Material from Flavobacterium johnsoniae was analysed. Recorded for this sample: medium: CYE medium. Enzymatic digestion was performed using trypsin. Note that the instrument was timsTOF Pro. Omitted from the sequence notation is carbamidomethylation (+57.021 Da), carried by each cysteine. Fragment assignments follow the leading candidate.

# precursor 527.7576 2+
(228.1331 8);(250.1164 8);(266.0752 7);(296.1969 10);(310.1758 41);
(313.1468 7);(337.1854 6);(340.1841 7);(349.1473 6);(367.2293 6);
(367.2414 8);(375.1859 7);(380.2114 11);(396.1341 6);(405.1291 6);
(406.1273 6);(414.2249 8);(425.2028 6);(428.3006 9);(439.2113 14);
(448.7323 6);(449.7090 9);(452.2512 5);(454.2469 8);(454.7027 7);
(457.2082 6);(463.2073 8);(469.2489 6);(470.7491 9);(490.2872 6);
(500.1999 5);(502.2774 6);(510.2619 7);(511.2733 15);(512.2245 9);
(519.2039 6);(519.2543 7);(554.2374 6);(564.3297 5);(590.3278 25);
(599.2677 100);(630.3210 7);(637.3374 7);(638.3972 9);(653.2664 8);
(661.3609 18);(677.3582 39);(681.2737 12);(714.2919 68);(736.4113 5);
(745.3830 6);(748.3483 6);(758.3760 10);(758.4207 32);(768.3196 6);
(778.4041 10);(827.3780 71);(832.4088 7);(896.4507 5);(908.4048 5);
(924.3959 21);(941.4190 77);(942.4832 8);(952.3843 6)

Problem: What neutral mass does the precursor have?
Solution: 1053.501 Da, where the mass equals 2 times (m/z − 1.00728).

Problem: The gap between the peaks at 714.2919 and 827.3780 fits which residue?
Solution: The gap amounts to 113.0861; the matching residue is leucine or isoleucine (L/I) at residue mass 113.0841.

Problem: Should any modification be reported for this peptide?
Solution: No modification to report.

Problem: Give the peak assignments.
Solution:
310.18 y2
425.20 y3
599.27 y5
714.29 y6
827.38 y7
941.42 y8
228.13 b2
908.40 b8
924.40 y8-17

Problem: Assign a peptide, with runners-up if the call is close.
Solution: {"INIDSSDYK": "very strong, 99%"}

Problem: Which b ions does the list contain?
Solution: b2 and b8.

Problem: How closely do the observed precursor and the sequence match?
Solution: Error +2.6 ppm vs. calculated m/z 527.7562.

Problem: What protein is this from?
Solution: CarboxypepD_reg-like domain-containing protein (SAMN05444388_11198, A0A1M5TEN5), residues 166 to 174; number of other genes with the same peptide: 1.

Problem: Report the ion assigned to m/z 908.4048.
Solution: The peak at m/z 908.4048 is b8: the first 8 residues (INIDSSDY), charge 1+.